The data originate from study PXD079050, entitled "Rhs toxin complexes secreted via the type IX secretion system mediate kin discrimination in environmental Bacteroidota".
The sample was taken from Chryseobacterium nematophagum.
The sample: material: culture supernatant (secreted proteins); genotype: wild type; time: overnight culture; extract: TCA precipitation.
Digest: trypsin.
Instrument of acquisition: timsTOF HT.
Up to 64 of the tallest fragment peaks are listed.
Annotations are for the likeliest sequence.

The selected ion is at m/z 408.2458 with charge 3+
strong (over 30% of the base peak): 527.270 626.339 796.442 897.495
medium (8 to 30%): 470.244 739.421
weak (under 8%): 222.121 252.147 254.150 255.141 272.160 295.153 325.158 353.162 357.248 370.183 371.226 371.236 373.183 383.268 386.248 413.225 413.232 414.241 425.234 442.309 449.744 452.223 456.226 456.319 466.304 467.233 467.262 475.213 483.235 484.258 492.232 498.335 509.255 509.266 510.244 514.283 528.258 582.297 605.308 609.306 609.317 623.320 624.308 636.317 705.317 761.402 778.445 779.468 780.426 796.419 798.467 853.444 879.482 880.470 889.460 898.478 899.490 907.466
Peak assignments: 413.225 [y(3) +THR]; 470.244 [y(4) +G]; 527.270 [y(5) +G]; 626.339 [y(6) +V]; 739.421 [y(7) +I]; 796.442 [y(8) +G]; 897.495 [y(9) +T]; 295.153 [y(2)-17]; 509.255 [y(5)-18]; 510.244 [y(5)-17]; 609.306 [y(6)-17]; 879.482 [y(9)-18]; 880.470 [y(9)-17]; 466.304 [b(5)-18]; 254.150 [int. ITG-18]; 272.160 [int. ITG]; 371.226 [int. TGIV]
Likeliest peptide: VIITGIVGGTHR
Estimated probability: 99%
Modifications: none; Elemental formula: C54H95N17O15; Calculated mass: 1221.7194 Da; Precursor error: -3.1 ppm; Backbone bonds with an ion: 7 of 11; Neutral mass: 1221.716 Da; Order taken from the database: V1-I3, T10-R12